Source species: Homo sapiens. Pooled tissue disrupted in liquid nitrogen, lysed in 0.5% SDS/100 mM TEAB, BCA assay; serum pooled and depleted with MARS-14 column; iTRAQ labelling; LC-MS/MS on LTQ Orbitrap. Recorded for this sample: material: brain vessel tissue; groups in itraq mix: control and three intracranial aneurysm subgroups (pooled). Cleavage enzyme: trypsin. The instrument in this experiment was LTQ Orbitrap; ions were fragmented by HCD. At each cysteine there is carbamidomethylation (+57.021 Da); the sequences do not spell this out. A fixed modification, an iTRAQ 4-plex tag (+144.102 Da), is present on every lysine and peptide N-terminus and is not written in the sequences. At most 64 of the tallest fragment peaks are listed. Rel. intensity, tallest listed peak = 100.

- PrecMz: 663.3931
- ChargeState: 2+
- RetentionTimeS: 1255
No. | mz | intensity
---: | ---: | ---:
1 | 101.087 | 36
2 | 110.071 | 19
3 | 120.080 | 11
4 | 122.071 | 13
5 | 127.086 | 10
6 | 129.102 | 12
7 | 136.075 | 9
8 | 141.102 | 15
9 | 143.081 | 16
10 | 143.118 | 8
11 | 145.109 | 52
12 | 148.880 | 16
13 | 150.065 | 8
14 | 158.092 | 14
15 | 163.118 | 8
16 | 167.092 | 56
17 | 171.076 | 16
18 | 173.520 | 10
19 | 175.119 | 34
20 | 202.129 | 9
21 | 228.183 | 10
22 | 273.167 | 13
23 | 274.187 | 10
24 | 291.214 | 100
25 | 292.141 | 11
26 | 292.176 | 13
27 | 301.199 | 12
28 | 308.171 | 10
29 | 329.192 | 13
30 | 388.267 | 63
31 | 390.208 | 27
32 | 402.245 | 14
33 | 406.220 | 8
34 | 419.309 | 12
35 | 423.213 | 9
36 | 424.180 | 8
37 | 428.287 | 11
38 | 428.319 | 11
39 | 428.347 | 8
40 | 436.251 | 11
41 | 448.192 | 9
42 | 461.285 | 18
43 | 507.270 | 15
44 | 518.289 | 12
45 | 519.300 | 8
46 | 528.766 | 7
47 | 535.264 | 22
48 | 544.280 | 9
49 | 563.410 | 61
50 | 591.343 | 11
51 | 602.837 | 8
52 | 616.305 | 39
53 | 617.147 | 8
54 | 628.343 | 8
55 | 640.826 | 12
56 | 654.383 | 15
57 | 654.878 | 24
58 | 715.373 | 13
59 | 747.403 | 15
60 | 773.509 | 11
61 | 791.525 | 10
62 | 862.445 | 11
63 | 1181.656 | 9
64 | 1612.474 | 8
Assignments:
291.214: y1 +K
563.410: y2 +K
791.525: y4 +EV
292.176: b1 +F
406.220: b2 +N
535.264: b3 +E
518.289: b6 2+ +EVK
274.187: y1-NH3
773.509: y4-H2O
507.270: a3
654.383: precursor-H2O 2+
654.878: precursor-NH3 2+
120.080: imm F
145.109: tag ion
Likeliest peptide: FNEEVKK [fairly high]
Intensity explained: 33%
Bond coverage: 5 of 6
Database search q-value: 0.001
Protein match: Integrin beta-3 (ITGB3, P05106)
Position in protein: 229-235
Taxon: Homo sapiens
Order taken from the database: E4-V5